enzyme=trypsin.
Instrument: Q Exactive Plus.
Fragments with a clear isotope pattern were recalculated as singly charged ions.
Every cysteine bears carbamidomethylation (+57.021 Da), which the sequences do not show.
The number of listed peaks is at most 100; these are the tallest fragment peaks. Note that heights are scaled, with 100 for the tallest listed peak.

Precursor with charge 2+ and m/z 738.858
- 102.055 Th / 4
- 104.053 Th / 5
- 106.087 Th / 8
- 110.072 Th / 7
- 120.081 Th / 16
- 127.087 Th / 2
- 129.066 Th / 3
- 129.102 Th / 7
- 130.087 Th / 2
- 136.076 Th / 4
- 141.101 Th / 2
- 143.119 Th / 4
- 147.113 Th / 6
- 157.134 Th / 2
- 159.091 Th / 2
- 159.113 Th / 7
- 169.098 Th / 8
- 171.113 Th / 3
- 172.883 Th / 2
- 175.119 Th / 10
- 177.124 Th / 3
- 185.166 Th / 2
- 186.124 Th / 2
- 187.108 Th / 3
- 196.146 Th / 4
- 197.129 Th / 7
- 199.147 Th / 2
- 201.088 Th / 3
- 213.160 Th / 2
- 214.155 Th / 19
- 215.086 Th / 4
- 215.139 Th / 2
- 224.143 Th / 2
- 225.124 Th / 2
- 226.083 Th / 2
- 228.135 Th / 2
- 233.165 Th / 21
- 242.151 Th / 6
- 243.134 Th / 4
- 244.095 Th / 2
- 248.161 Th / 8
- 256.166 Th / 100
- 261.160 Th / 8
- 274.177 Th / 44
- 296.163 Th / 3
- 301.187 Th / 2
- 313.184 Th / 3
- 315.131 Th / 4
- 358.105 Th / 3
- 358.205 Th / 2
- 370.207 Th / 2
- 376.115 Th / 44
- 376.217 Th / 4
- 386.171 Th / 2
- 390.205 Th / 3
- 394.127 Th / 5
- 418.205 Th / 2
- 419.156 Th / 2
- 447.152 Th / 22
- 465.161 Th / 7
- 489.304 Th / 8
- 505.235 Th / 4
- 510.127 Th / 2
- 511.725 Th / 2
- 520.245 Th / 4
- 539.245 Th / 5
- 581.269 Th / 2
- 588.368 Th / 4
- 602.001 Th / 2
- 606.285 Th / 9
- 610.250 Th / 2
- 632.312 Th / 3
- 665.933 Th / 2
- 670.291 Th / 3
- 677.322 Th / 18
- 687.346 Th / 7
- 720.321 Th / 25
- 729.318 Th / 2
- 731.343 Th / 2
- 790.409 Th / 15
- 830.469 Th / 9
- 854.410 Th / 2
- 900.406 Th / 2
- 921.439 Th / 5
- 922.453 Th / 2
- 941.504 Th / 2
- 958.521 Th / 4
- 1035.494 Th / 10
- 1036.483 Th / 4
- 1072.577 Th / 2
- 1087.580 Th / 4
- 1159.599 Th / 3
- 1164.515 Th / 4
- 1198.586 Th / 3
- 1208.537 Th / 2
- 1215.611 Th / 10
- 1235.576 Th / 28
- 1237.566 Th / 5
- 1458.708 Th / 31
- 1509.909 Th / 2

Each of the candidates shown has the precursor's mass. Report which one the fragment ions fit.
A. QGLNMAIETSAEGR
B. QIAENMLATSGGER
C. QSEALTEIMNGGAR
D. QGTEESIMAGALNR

QIAENMLATSGGER, candidate B. b and y ions matched: 1 for A, 12 for B, 1 for C and 1 for D.

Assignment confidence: very high
Peak annotations: E immonium = 102.055 | M immonium = 104.053 | y1 = 175.119 | a2 = 214.155 | b2-H2O = 224.143 | b2-NH3 = 225.124 | int GGE-H2O = 226.083 | b2 = 242.151 | int GGE = 244.095 | b3-NH3 = 296.163 | b3 = 313.184 | int AEN = 315.131 | y4 = 418.205 | y5 = 505.235 | b5-NH3 = 539.245 | y6 = 606.285 | b6-NH3 = 670.291 | y7 = 677.322 | y8 = 790.409 | b8-NH3 = 854.410 | y9 = 921.439 | y10 = 1035.494 | y11 = 1164.515 | y12 = 1235.576